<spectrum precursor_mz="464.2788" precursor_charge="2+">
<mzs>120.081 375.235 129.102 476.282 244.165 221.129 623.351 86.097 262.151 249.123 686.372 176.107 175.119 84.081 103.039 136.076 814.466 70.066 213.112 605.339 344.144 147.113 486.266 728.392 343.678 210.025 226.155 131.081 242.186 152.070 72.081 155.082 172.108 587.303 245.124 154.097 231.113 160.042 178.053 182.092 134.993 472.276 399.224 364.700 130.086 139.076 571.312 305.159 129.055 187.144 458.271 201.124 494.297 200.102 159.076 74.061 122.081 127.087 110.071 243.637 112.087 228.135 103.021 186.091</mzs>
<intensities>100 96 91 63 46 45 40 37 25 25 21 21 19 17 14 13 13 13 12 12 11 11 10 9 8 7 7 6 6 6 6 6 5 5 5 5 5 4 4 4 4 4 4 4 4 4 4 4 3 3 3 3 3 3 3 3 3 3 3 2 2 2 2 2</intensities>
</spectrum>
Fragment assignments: 147.113 [y1], 244.165 [y2], 472.276 [y4], 587.303 [y5], 686.372 [y6], 814.466 [y7], 242.186 [b2], 129.102 [y1-H2O], 130.086 [y1-NH3], 226.155 [y2-H2O], 399.224 [y7-NH3²⁺], 70.066 [imm. P], 72.081 [imm. V], 84.081 [imm. K-NH3], 86.097 [imm. L/I]
Putative IDs:
  IKVDEVPK [99%]
Monoisotopic mass: 926.5437 Da | Mass error: -0.7 ppm | Backbone bonds with an ion: 6 of 7 | From protein: Suppressor protein SRP40 (SRP40, P32583) | Observed mass: 926.543 Da | Stretches of unproven order: E5-V6

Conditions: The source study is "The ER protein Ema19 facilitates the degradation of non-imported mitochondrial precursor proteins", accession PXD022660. The study covers Chlamydomonas reinhardtii and Saccharomyces cerevisiae. Experimental condition: material: cell lysate; medium: full medium with 2% glucose; extract: GFP-Trap co-immunoprecipitation, on-bead tryptic digest. The protease here was trypsin. Run on Q Exactive HF. The software merged each recognised isotope cluster into one peak at charge 1.